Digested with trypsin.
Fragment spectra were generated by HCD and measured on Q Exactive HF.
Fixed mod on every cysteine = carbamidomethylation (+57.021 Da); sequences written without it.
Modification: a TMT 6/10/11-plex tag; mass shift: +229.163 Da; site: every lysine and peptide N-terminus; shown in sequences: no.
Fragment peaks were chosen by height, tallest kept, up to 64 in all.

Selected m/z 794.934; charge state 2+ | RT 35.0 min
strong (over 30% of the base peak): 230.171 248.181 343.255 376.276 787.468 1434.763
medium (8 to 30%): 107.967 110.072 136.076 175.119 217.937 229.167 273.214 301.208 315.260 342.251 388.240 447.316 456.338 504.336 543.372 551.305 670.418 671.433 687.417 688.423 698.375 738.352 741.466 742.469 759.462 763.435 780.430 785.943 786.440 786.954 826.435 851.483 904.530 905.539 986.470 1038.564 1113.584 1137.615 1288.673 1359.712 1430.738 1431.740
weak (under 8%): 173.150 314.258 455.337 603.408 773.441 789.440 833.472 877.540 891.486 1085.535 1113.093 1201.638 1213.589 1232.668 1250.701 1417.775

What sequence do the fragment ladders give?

The precursor at m/z 794.934, charge 2+, has a neutral mass of 1587.853 Da.

In the y series, reading runs from the C-terminus and begins at water plus a proton (19.018):
y1 376.276: +357.258 = K(+229.16)
y2 504.336: +128.060 = Q
y3 603.408: +99.072 = V
y4 763.435: +160.027 = C(+57.02)
y5 891.486: +128.051 = Q
y6 1038.564: +147.078 = F
y7 1201.638: +163.074 = Y
y8 1288.673: +87.035 = S
Remaining mass between the last y ion and MH+: 300.19 = A with the terminal +229.16

The b series is read from the N-terminus and starts from a proton (1.007):
b1 301.208: +300.201 = A with the terminal +229.16
b2 388.240: +87.032 = S
b3 551.305: +163.065 = Y
b4 698.375: +147.070 = F
b5 826.435: +128.060 = Q
b6 986.470: +160.035 = C(+57.02)
b7 1085.535: +99.065 = V
b8 1213.589: +128.054 = Q
Between the last b ion and the whole peptide (MH+ - H2O): 357.26 = K(+229.16)

The peptide comes out as ASYFQCVQK, calculated mass 1587.848 Da.

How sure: very strong
Fragment assignments: 230.171 is cleaved tag | 376.276 is y1 | 301.208 is b1 | 504.336 is y2 | 136.076 is Imm-Y | 763.435 is y4 | 388.240 is b2 | 698.375 is b4 | 551.305 is b3 | 1038.564 is y6 | 273.214 is a1 | 1288.673 is y8 | 986.470 is b6 | 826.435 is b5 | 1085.535 is b7 | 891.486 is y5 | 603.408 is y3 | 1201.638 is y7 | 1213.589 is b8